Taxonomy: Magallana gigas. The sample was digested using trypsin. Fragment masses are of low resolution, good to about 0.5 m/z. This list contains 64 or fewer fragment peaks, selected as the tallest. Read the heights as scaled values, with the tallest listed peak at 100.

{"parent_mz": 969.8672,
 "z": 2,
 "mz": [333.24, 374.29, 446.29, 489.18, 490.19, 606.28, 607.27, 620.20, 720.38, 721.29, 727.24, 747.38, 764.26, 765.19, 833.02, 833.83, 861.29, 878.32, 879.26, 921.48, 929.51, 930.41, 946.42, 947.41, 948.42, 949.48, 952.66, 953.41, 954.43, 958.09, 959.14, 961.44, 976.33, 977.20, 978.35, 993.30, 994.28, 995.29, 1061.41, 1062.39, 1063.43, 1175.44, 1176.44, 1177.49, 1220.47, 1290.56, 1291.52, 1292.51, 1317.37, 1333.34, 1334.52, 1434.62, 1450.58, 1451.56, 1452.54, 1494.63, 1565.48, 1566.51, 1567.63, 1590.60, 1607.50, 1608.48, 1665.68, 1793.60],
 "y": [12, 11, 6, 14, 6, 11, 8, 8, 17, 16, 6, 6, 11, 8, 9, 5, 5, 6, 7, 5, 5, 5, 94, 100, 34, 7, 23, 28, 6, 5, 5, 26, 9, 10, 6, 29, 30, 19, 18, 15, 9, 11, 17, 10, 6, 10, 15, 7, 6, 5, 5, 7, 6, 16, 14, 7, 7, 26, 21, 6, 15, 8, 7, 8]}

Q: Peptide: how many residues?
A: Length: 16 residues.

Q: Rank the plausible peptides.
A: C(cam)NVDC(cam)DNDPENC(cam)IGEK, firm, 99%

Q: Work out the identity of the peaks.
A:
333.24 → y3
374.29 → b3
446.29 → y4
489.18 → b4
490.19 → b4 isotope
606.28 → y5
720.38 → y6
764.26 → b6
833.02 → y14 2+
861.29 → b7-NH3
878.32 → b7
929.51 → y8-NH3
946.42 → y8
976.33 → b8-NH3
993.30 → b8
1061.41 → y9
1062.39 → y9 isotope
1175.44 → y10
1290.56 → y11
1333.34 → b11
1334.52 → b11 isotope
1450.58 → y12
1565.48 → y13

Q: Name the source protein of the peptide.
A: Alpha-galactosidase (CGI_10019827, K1QE94), residues 37 to 52; number of other genes with the same peptide: 2.